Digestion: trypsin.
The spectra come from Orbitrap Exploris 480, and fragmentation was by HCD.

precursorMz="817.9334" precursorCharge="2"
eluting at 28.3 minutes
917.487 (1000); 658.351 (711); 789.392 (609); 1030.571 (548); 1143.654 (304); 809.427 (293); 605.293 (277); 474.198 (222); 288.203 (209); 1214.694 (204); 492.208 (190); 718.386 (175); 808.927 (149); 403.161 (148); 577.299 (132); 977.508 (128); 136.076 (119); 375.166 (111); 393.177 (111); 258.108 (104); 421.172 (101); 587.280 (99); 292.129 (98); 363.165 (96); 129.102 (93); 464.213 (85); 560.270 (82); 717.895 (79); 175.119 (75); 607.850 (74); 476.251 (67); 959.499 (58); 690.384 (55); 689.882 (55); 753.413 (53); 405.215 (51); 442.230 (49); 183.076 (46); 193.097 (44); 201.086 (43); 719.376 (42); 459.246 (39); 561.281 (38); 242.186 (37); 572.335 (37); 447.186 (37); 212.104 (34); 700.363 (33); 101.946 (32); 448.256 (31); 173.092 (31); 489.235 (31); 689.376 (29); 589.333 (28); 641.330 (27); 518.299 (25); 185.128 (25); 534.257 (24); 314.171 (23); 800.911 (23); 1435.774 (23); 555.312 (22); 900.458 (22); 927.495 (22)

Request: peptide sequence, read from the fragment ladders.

With m/z 817.9334 and charge 2+, the precursor has a neutral mass of 1633.852 Da.

y ladder from the C-terminus, baseline water + proton = 19.018:
y1 175.119: +156.101 = R
y2 288.203: +113.084 = L/I
y ion 658.351: +370.148 = residues left unassigned
y ion 789.392: +131.041 = M
y ion 917.487: +128.095 = K
y ion 1030.571: +113.084 = L/I
y ion 1143.654: +113.083 = L/I
y ion 1214.694: +71.040 = A
Interval from the last y ion to the full peptide (MH+): 420.17 = residues left unassigned

With a proton (1.007) as the starting point, the b ladder from the N-terminus reads:
b2 201.086: +200.079 = perhaps A + E, or C + P (order unknown)
b3 258.108: +57.022 = G
b4 421.172: +163.064 = Y
b5 492.208: +71.036 = A
b6 605.293: +113.085 = L/I
b ion 977.508: +372.215 = residues left unassigned

That gives [200.079]GYALLKM[370.148]LR; these steps do not settle the rest. Any L could be I.

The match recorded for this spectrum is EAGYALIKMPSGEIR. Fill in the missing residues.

200.079: EA, 200.080 by calculation
370.148: PSGE, 370.149 by calculation
Calculated mass 1633.850 Da; observed 1633.852 Da.

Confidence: high, 99%
Identified fragments:
175.12 → y1
288.20 → y2
658.35 → y6
789.39 → y7
917.49 → y8
459.25 → y8^2
1030.57 → y9
1143.65 → y10
572.34 → y10^2
1214.69 → y11
607.85 → y11^2
689.38 → y12^2
717.90 → y13^2
753.41 → y14^2
201.09 → b2
258.11 → b3
421.17 → b4
492.21 → b5
605.29 → b6
977.51 → b9
641.33 → y6-17
900.46 → y8-17
183.08 → b2-18
403.16 → b4-18
474.20 → b5-18
587.28 → b6-18
700.36 → b7-18
959.50 → b9-18
173.09 → a2
393.18 → a4
464.21 → a5
577.30 → a6
808.93 → parent-18^2
185.13 → AL internal
242.19 → IK internal
292.13 → AGY internal
363.17 → AGYA internal
405.22 → GYAL internal
136.08 → immonium Y